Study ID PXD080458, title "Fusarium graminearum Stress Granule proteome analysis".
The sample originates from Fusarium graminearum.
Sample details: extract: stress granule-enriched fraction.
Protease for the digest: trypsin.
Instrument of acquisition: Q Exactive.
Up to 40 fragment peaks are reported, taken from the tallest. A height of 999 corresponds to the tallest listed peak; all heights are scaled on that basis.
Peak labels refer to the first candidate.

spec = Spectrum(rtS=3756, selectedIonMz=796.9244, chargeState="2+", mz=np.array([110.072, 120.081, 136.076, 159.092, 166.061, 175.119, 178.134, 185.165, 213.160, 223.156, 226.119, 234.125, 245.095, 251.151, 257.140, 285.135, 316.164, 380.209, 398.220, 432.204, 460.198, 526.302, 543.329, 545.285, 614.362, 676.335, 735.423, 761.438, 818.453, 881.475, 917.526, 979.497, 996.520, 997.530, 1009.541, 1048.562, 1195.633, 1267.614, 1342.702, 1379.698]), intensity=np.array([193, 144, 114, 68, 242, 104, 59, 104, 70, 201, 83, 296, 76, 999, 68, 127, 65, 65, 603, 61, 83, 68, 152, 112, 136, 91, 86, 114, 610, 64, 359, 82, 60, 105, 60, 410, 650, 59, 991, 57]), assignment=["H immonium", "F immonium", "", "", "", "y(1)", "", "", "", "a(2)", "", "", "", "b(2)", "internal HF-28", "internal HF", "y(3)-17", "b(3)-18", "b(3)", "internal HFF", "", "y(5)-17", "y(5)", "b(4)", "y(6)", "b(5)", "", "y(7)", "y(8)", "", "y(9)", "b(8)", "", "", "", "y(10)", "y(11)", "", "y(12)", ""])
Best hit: LHFFMVGFAPLTGR (confidence 99%)
Mods: none | Elemental formula: C77H113N19O16S | Mass error: +0.6 ppm | Share of listed intensity explained: 79% | Bond coverage: 9 of 13 | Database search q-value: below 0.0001 | Precursor neutral mass: 1591.834 Da | Residues the ladder does not order: L1-H2, P10-G13